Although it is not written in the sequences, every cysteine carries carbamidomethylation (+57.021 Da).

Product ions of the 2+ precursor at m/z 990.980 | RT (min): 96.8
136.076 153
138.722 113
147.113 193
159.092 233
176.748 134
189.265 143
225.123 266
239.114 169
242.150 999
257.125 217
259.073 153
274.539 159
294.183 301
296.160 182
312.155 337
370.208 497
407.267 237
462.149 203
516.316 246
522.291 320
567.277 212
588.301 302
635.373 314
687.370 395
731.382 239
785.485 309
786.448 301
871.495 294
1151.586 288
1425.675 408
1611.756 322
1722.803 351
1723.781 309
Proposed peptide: IQQWCDTWDILDLFK 0.99
Modifications: only the fixed ones | Molecular formula: C92H133N21O26S | Matched intensity: 50% | Bonds covered: 8 of 14 | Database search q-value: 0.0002 | Order taken from the database: I1-Q2, C5-I10
Annotation: 242.150 = b2; 370.208 = b3; 1425.675 = y11; 1722.803 = y13-NH3; 1611.756 = y12; 522.291 = y4; 635.373 = y5; 294.183 = y2; 225.123 = b2-NH3; 407.267 = y3; 159.092 = imm. W; 257.125 = internal QQ; 147.113 = y1

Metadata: Proteolysis: trypsin. The technique used to fragment the peptides was HCD.